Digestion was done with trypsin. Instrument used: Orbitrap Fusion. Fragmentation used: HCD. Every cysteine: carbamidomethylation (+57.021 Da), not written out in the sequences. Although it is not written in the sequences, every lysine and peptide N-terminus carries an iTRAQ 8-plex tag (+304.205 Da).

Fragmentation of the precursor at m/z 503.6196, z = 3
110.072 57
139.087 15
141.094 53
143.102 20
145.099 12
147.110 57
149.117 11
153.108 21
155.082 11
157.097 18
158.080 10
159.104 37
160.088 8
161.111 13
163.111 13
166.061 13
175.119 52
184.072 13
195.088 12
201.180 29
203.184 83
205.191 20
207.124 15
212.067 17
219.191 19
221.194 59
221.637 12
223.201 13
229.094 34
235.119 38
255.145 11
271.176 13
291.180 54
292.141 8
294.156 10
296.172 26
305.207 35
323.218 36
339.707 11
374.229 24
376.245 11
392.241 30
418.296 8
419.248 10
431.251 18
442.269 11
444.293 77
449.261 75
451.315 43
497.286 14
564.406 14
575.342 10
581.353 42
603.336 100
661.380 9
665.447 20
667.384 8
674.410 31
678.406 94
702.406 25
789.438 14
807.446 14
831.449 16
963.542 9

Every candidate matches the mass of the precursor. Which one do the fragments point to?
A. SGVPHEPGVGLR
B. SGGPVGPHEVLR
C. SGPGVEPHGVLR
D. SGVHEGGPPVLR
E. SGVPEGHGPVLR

Which one? C, SGPGVEPHGVLR. Totals of matched b and y ions: 4 for A, 6 for B, 13 for C, 3 for D and 7 for E.

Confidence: 0.99
Assignments:
* 110.072 = Imm-H
* 155.082 = internal GP
* 157.097 = internal GV
* 175.119 = y1
* 195.088 = internal HG
* 207.124 = internal PH-28
* 235.119 = internal PH
* 271.176 = y2-17
* 291.180 = y5^2+
* 292.141 = internal PHG
* 294.156 = internal HGV
* 339.707 = y6^2+
* 392.241 = b1
* 431.251 = b2-18
* 444.293 = y4
* 449.261 = b2
* 575.342 = a4
* 581.353 = y5
* 603.336 = b4
* 661.380 = y6-17
* 674.410 = a5
* 678.406 = y6
* 702.406 = b5
* 789.438 = y7-18
* 807.446 = y7
* 831.449 = b6
* 963.542 = y9